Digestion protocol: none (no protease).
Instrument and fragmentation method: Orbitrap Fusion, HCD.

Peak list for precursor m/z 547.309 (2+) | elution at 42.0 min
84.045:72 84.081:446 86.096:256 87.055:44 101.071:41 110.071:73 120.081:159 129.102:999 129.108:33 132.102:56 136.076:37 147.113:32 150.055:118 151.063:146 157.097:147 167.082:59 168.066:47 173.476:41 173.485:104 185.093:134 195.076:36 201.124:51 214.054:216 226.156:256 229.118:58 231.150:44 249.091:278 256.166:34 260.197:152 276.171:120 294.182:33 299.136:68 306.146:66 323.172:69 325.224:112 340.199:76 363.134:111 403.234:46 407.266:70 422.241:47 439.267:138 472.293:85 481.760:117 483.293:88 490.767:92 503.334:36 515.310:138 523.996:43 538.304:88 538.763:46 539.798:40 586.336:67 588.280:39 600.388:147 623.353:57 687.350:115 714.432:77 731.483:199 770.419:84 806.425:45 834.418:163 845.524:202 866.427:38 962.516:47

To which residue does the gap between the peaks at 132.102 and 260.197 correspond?
Here the gap is 128.095, a match for lysine (K) with its residue mass of 128.095.

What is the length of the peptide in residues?
9 residues long.

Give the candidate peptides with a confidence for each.
TM[Oxidation]NPKVFKL
Confidence: 99%
Next best: none found

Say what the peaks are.
Imm-K-NH3 at 84.081, Imm-L/I at 86.096, Imm-N at 87.055, Imm-F at 120.081, y1+ at 132.102, b2-CH4SO+ at 185.093, b2+ at 249.091, y2+ at 260.197, b3-CH4SO+ at 299.136, internal PKV at 325.224, internal NPK at 340.199, b3+ at 363.134, y3+ at 407.266, internal NPKV at 439.267, internal PKVF at 472.293, b8++ at 481.760, internal KVFK at 503.334, precursor-CH4SO++ at 515.310, precursor-H2O++ at 538.304, b5+ at 588.280, internal PKVFK at 600.388, b6-CH4SO+ at 623.353, b6+ at 687.350, y6+ at 731.483, b7-CH4SO+ at 770.419, a7+ at 806.425, b7+ at 834.418, y7+ at 845.524, b8+ at 962.516

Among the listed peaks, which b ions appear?
b2, b3, b5, b6, b7 and b8.

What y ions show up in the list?
y1, y2, y3, y6 and y7.

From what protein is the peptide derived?
Ectodysplasin-A (EDA, Q92838), residues 278 to 286.